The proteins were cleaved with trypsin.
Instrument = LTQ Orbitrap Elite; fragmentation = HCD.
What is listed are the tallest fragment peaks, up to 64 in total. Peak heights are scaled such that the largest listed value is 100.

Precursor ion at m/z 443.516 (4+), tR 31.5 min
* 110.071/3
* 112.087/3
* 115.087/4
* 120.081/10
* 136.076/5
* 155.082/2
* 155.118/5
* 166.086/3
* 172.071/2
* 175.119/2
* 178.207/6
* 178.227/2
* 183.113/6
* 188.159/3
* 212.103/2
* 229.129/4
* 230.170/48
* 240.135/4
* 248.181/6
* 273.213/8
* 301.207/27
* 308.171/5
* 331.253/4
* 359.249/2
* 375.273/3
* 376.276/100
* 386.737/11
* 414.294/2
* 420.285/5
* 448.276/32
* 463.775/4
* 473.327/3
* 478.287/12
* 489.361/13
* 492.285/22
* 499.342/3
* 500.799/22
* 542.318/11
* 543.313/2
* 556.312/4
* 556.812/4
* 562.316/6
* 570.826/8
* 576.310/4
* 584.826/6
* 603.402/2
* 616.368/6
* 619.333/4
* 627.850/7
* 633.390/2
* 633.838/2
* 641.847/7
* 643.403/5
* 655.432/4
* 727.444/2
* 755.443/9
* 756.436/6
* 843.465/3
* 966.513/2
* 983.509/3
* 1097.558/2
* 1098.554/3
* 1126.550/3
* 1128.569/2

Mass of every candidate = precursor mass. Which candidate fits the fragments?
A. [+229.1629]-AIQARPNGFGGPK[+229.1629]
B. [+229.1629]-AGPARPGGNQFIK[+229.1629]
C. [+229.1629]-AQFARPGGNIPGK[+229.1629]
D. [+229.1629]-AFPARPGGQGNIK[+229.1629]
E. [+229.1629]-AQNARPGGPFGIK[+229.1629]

Choice D, [+229.1629]-AFPARPGGQGNIK[+229.1629]. Matching b and y ions: 4 for A, 4 for B, 2 for C, 12 for D and 5 for E.

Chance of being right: 99%
Matched peaks: y(1) (376.276), y(2) (489.361), y(3) (603.402), b(1) (301.207), b(2) (448.276), b(4) (616.368), b(5)++ (386.737), b(7)++ (463.775), b(8)++ (492.285), b(9)++ (556.312), b(10)++ (584.826), b(11)++ (641.847), y(1)-NH3 (359.249), y(4)-NH3 (643.403), b(5)-NH3 (755.443), b(10)-NH3++ (576.310), a(1) (273.213), a(2) (420.285), PG internal (155.082), GN internal (172.071), PGG internal (212.103), Imm-R-NH3 (112.087), Imm-F (120.081), cleaved tag (230.170), b(9)++ isotope (556.812)